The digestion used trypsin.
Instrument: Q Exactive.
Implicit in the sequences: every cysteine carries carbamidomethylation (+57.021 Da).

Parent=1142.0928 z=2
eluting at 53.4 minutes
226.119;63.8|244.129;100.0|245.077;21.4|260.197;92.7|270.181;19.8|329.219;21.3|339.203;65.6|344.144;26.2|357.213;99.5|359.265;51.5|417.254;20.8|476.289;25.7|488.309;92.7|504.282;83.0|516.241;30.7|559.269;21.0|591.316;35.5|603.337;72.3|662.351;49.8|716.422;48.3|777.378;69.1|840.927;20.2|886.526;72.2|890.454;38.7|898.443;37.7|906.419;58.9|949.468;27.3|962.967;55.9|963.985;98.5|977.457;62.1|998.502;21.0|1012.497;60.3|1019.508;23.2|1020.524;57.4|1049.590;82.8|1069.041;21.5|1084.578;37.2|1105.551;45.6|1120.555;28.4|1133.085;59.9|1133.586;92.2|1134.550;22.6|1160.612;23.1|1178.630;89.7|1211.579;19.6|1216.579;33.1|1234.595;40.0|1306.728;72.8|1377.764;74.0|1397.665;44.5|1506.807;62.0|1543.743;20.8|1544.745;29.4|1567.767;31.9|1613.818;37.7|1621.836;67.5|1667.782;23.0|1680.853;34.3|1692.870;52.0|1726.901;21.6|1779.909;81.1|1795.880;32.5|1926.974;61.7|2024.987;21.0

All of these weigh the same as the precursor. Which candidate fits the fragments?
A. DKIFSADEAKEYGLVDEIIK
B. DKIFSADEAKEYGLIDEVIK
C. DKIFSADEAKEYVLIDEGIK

Answer: B
b and y ion matches: 30 for A, 38 for B and 28 for C.

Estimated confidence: confident
Interpreted peaks: 260.197 [y(2)] | 359.265 [y(3)] | 488.309 [y(4)] | 603.337 [y(5)] | 716.422 [y(6)] | 886.526 [y(8)] | 1049.590 [y(9)] | 1178.630 [y(10)] | 1306.728 [y(11)] | 1377.764 [y(12)] | 1506.807 [y(13)] | 1621.836 [y(14)] | 1692.870 [y(15)] | 1779.909 [y(16)] | 890.454 [y(16)^2] | 1926.974 [y(17)] | 963.985 [y(17)^2] | 1020.524 [y(18)^2] | 1084.578 [y(19)^2] | 244.129 [b(2)] | 357.213 [b(3)] | 504.282 [b(4)] | 591.316 [b(5)] | 662.351 [b(6)] | 777.378 [b(7)] | 906.419 [b(8)] | 977.457 [b(9)] | 1105.551 [b(10)] | 1234.595 [b(11)] | 1397.665 [b(12)] | 1567.767 [b(14)] | 1680.853 [b(15)] | 840.927 [b(15)^2] | 1795.880 [b(16)] | 898.443 [b(16)^2] | 962.967 [b(17)^2] | 1012.497 [b(18)^2] | 1069.041 [b(19)^2] | 1160.612 [y(10)-18] | 226.119 [b(2)-18] | 339.203 [b(3)-18] | 1216.579 [b(11)-18] | 329.219 [a(3)] | 476.289 [a(4)] | 949.468 [a(9)] | 1133.085 [prec-18^2] | 1133.586 [prec-17^2] | 245.077 [int(DE)] | 344.144 [int(DEV)]